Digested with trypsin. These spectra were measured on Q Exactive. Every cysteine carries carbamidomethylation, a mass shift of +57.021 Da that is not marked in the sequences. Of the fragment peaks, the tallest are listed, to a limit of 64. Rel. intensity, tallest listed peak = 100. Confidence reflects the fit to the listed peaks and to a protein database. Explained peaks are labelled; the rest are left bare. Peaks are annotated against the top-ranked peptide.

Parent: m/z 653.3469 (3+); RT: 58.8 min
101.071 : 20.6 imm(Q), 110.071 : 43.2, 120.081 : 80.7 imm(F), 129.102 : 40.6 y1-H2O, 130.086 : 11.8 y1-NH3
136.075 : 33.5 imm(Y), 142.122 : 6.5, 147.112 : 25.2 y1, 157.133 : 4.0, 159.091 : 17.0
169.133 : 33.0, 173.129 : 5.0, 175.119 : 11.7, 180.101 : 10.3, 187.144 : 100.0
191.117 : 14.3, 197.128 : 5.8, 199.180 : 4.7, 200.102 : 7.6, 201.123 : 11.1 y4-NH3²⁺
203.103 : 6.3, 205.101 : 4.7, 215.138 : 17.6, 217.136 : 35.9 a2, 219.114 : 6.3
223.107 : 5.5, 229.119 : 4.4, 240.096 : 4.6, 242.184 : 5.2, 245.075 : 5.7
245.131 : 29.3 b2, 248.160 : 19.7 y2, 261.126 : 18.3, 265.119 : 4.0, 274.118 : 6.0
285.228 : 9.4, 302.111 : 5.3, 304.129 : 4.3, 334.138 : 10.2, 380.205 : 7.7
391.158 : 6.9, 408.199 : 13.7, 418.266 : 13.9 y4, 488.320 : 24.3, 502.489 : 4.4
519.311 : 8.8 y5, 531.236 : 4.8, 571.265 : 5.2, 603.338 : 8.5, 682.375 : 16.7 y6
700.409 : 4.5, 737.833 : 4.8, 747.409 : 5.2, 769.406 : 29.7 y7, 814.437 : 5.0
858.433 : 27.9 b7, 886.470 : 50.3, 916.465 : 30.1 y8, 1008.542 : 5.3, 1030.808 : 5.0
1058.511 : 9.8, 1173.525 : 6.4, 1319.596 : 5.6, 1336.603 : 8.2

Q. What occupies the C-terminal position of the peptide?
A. K (lysine).

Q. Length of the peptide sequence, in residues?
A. 17 residues long.

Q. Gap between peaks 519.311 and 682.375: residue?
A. gap=163.064; residue=tyrosine (Y); residue mass=163.063

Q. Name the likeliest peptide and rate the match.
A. IMLKDEQLAFSYTGITK, confident, 99%

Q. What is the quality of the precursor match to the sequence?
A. With a calculated m/z of 653.3483, the error comes to -2.1 ppm.

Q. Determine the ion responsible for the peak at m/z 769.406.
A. Assignment for m/z 769.406: y7, i.e. the last 7 residues (SYTGITK), charge 1+.

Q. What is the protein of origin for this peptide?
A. SH3b domain-containing protein (HMPREF9195_01378, A0AA87NLI9, Treponema medium), residues 242 to 258.